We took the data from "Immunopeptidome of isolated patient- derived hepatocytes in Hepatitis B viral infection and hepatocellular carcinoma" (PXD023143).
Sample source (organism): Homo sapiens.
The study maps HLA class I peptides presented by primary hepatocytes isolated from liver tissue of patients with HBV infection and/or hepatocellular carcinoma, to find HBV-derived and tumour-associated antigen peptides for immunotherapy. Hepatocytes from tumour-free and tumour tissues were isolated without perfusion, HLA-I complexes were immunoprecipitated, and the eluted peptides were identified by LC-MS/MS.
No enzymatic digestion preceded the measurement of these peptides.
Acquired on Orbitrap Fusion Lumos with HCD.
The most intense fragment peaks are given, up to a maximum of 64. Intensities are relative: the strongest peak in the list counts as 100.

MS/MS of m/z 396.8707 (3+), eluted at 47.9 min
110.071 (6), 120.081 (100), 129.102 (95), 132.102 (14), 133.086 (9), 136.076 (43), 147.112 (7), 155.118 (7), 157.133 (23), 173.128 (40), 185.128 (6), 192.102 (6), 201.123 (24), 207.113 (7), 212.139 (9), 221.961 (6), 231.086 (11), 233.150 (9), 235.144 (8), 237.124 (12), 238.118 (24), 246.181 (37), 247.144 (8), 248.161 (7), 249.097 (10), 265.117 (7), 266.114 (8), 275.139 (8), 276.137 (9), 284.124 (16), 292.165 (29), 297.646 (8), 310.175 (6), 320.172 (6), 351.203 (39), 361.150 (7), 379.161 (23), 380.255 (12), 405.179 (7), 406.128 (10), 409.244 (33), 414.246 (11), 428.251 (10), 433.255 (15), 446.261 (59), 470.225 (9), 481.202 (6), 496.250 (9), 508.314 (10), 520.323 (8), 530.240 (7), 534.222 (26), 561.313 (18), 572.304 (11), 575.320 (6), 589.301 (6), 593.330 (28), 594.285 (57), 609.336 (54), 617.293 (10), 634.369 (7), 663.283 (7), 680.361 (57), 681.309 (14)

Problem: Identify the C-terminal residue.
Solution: Valine, symbol V.

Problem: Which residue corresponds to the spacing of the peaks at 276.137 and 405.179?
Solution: Gap: 129.042 | Match: glutamate (E) | Residue mass: 129.043

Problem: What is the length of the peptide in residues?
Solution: Residues: 9.

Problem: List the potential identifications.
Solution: KM(+15.99)EEFVYKV (prob. 99%)

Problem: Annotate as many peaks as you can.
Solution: 246.18 -> y2, 409.24 -> y3, 508.31 -> y4, 276.14 -> b2, 405.18 -> b3, 534.22 -> b4, 212.14 -> b2-64, 470.23 -> b4-64, 617.29 -> b5-64, 663.28 -> b5-18, 406.13 -> M(+15.99)EE internal, 120.08 -> imm F, 136.08 -> imm Y

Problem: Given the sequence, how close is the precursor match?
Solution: m/z (calc) = 396.8705; error = +0.5 ppm.

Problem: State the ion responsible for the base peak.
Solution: It is imm F at m/z 120.081: the immonium ion of phenylalanine.

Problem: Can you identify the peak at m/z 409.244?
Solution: m/z 409.244 is due to y3, that is, the last 3 residues (YKV), charge 1+.